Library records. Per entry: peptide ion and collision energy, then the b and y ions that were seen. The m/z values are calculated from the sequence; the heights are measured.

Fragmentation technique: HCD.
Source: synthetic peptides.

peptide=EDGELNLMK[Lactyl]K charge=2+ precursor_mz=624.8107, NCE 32
> 147.11/50 (y1)
> 245.08/20 (b2)
> 302.10/20 (b3)
> 347.23/100 (y2)
> 409.74/7 (y6++)
> 431.14/10 (b4)
> 478.27/67 (y3)
> 502.78/1 (y8++)
> 544.22/6 (b5)
> 591.35/53 (y4)
> 658.27/2 (b6)
> 705.40/99 (y5)
> 771.35/3 (b7)
> 818.48/70 (y6)
> 902.39/1 (b8)
> 947.52/8 (y7)
> 1004.54/29 (y8)
> 1102.51/1 (b9)
> 1119.57/6 (y9)

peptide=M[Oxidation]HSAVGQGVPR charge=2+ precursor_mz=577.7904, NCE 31
> 175.12/88 (y1)
> 272.17/40 (y2)
> 285.10/100 (b2)
> 372.13/14 (b3)
> 428.26/4 (y4)
> 443.17/14 (b4)
> 504.27/45 (y10++)
> 542.24/54 (b5)
> 556.32/7 (y5)
> 613.34/52 (y6)
> 712.41/28 (y7)
> 783.45/85 (y8)
> 870.48/96 (y9)
> 1007.54/11 (y10)

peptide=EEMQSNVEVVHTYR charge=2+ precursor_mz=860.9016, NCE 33
> 175.12/32 (y1)
> 259.09/51 (b2)
> 338.18/12 (y2)
> 390.13/6 (b3)
> 439.23/37 (y3)
> 518.19/4 (b4)
> 576.29/56 (y4)
> 605.22/3 (b5)
> 666.34/3 (y11++)
> 675.36/51 (y5)
> 731.86/7 (y12++)
> 774.43/36 (y6)
> 796.38/12 (y13++)
> 818.33/2 (b7)
> 903.47/78 (y7)
> 947.38/3 (b8)
> 1002.54/37 (y8)
> 1116.58/41 (y9)
> 1203.61/100 (y10)
> 1282.57/3 (b11)
> 1331.67/23 (y11)
> 1462.71/8 (y12)